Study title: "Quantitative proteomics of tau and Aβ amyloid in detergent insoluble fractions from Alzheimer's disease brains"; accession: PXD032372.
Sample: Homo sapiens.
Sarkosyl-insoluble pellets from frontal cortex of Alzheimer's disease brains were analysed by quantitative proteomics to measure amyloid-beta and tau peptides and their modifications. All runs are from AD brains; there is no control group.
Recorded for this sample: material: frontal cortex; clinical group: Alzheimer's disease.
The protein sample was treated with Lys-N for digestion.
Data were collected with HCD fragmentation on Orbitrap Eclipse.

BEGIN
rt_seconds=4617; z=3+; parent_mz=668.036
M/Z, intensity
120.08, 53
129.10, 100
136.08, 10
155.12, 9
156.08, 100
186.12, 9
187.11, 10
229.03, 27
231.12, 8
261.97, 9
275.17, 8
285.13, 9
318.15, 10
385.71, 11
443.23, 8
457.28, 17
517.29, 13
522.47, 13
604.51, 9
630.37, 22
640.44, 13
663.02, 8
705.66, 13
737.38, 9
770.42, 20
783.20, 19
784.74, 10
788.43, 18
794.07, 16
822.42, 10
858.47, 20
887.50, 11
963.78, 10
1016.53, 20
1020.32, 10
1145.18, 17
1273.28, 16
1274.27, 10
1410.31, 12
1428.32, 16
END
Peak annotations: 275.17 (y3 +AKG) | 517.29 (y5 +IE) | 1016.53 (y10) | 186.12 (b1 +[+57.0215]-K) | 457.28 (b4 +ASI) | 788.43 (b7 +PFS) | 887.50 (b8 +V) | 187.11 (y2-NH3) | 120.08 (b2-H2O++) | 770.42 (b7-H2O) | 385.71 (b7-H2O++)
Possible peptides:
1) [+57.0215]-KASIPFSVVGSNQLIEAKG (20%)
2) K[+57.0215]ASIPFSVVGSNQLIEAKG (5%)
The peaks do not settle the modification site.